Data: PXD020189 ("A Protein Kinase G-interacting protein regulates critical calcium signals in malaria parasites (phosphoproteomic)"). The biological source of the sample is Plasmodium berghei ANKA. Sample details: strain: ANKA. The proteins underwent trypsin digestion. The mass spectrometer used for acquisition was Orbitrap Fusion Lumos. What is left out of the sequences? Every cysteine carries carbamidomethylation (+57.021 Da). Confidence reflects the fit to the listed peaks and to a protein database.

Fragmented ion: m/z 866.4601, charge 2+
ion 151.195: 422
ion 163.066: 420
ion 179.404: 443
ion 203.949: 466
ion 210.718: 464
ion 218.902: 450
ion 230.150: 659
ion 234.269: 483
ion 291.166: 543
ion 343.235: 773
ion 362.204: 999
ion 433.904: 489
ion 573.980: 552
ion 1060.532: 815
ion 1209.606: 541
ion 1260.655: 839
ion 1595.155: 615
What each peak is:
  230.150 b(2)
  291.166 y(3)
  343.235 b(3)
  362.204 y(4)
  1060.532 y(10)
  1260.655 y(12)
Likeliest peptide: TKIESIENNDIIASGK
Estimated confidence: good
Runners-up: none
PTMs: none; Formula: C73H126N20O28; Share of listed intensity explained: 46%; Bonds covered: 6 of 15; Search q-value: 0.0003; Protein match: WD repeat-containing protein 65, putative (PBANKA_1035700, A0A509AL87); Protein positions: 426-441; Organism: Plasmodium berghei; Measured neutral mass: 1730.906 Da; Stretches of unproven order: T1-K2, S5-I6, E7-I12, S14-K16